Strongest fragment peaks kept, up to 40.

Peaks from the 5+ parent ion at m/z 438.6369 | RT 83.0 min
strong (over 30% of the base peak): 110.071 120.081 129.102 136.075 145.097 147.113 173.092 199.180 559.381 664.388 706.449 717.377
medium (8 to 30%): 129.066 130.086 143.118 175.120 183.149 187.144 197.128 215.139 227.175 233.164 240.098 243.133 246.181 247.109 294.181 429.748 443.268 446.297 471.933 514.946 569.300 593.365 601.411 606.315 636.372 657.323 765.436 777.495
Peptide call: LIEQYELREEHIDKVFK
Assignment confidence: very high, 99%
Modifications: none
Elemental formula: C100H157N25O30
Matched intensity: 42%
Backbone bonds with an ion: 8 of 16
Protein: Alpha-taxilin (Txlna, Q6PAM1)
Protein positions: 312-328
Species: Mus musculus
Precursor neutral mass: 2188.148 Da
Stretches of unproven order: E3-Q4, L7-I12, D13-K14
Labelled peaks: y1 147.113; y2 294.181; y3++ 197.128; y5 636.372; y11+++ 471.933; y12+++ 514.946; y13+++ 569.300; b2 227.175; y1-H2O 129.102; y1-NH3 130.086; a2 199.180; imm H 110.071; imm F 120.081; imm Y 136.075

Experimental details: Origin (species): Mus musculus. Protease: trypsin. How were the spectra acquired? On Orbitrap Exploris 480, using HCD.